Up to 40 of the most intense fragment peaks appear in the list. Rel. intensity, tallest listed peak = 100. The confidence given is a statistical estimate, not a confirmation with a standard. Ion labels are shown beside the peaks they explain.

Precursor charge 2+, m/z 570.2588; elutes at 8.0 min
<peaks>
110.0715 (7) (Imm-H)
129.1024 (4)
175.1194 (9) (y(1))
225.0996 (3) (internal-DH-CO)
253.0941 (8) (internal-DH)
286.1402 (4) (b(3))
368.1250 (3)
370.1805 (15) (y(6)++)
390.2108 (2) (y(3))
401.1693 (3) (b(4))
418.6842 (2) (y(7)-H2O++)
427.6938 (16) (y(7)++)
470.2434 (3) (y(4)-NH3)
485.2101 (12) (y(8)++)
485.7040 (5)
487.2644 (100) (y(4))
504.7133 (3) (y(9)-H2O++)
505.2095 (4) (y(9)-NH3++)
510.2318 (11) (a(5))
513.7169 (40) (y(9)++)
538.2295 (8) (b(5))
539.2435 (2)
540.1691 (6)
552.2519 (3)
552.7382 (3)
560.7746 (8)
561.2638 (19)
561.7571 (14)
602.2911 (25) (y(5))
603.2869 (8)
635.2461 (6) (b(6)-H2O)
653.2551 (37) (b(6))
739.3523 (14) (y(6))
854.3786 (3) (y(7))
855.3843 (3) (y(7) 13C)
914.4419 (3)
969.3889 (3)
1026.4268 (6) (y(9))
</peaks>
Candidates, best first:
1. LGDDHDPTNR: confident
PTMs: none
Calculated monoisotopic mass: 1138.5003 Da
Intensity explained: 81%
Protein match: 2-oxoacid ferredoxin oxidoreductase (C3Y92_08005, A0A4P6HJB0)
Precursor neutral mass: 1138.503 Da
Order taken from the database: T8-N9

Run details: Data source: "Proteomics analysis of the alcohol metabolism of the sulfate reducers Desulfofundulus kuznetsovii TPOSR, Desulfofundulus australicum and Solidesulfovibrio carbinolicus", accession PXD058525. The proteins underwent trypsin digestion. Setup: Orbitrap Exploris 480, HCD.